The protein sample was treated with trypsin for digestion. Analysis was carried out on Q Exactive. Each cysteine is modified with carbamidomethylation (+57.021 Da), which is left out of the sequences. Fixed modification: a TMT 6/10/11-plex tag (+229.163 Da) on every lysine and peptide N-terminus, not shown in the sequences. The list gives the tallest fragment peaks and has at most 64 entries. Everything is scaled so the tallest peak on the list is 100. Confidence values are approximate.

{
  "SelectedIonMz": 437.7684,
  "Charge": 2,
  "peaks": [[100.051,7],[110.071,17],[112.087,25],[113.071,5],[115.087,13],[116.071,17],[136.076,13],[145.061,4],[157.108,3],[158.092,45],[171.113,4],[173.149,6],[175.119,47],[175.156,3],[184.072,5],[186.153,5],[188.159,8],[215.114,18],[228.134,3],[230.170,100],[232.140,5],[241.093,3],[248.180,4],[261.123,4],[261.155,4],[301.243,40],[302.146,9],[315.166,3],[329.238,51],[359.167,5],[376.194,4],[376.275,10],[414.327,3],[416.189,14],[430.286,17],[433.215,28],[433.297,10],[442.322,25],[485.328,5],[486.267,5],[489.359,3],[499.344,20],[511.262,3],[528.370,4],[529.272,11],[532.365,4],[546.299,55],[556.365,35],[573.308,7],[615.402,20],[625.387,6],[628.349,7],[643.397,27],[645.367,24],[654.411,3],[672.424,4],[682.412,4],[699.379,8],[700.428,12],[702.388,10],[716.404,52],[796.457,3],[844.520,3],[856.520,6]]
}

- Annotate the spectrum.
  y1 +R (175.119); y2 +G (232.140); y4 +GS (376.194); y5 +G (433.215); y6 +L (546.299); b1 +V (329.238); b2 +L (442.322); b3 +G (499.344); b4 +G (556.365); b5 +S (643.397); y1-H2O (157.108); y1-NH3 (158.092); y2-NH3 (215.114); y3-NH3 (302.146); y4-NH3 (359.167); y5-NH3 (416.189); y6-NH3 (529.272); b5-H2O (625.387); b6-H2O (682.412); a1 (301.243); a2 (414.327); a4 (528.370); a5 (615.402); internal-GS (145.061); internal-LG (171.113); internal-LGG (228.134); internal-LGGS (315.166); imm. R-NH3 (112.087); whole tag (230.170)

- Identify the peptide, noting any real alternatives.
  VLGGSGR
Reliability: very strong, 99%

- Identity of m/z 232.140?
  At m/z 232.140: y2, corresponding to the last 2 residues (GR), charge 1+.

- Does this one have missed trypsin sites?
  Zero missed sites.

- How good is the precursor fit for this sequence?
  m/z (calc) = 437.7690; error = -1.4 ppm.

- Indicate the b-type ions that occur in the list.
  b1, b2, b3, b4 and b5.